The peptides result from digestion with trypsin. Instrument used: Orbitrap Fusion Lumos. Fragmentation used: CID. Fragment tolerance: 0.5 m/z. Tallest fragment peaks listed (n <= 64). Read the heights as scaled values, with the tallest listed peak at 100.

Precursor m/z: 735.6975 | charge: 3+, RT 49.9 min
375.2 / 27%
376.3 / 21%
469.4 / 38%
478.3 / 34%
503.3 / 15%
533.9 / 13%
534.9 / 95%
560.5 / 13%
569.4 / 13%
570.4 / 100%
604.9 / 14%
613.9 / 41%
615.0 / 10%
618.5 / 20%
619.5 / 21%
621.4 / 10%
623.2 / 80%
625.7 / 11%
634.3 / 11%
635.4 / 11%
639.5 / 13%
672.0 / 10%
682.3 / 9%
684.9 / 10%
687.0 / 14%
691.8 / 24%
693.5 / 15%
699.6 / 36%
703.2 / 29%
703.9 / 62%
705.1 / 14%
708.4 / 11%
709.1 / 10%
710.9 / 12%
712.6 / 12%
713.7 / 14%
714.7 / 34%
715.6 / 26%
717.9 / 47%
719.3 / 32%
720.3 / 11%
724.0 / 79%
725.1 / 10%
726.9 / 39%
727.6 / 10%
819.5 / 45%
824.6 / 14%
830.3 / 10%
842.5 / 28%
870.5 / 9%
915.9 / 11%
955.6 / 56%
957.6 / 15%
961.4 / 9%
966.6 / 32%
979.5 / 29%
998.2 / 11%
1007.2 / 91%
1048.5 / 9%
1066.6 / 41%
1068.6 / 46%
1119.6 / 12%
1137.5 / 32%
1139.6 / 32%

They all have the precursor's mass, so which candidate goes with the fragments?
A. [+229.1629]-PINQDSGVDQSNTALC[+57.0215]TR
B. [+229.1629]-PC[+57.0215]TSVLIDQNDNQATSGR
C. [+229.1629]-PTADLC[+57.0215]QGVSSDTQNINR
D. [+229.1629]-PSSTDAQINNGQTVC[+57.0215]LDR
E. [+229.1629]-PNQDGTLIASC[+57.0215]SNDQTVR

[+229.1629]-PNQDGTLIASC[+57.0215]SNDQTVR, option E. Matches (b and y ions) = 2 for A, 1 for B, 2 for C, 1 for D and 15 for E.

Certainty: near certain
Interpreted peaks: y3 375.2 | y4 503.3 | y5 618.5 | y7 819.5 | y8 979.5 | y9 1066.6 | y9 2+ 533.9 | y10 1137.5 | y12 2+ 682.3 | b6 842.5 | b7 955.6 | b8 1068.6 | b9 1139.6 | b9 2+ 570.4 | b10 2+ 613.9 | b15 2+ 915.9 | b16 2+ 966.6 | b10-H2O 2+ 604.9 | b11-H2O 2+ 684.9 | b16-H2O 2+ 957.6 | b17-H2O 2+ 1007.2 | y10 2+ or b3 569.4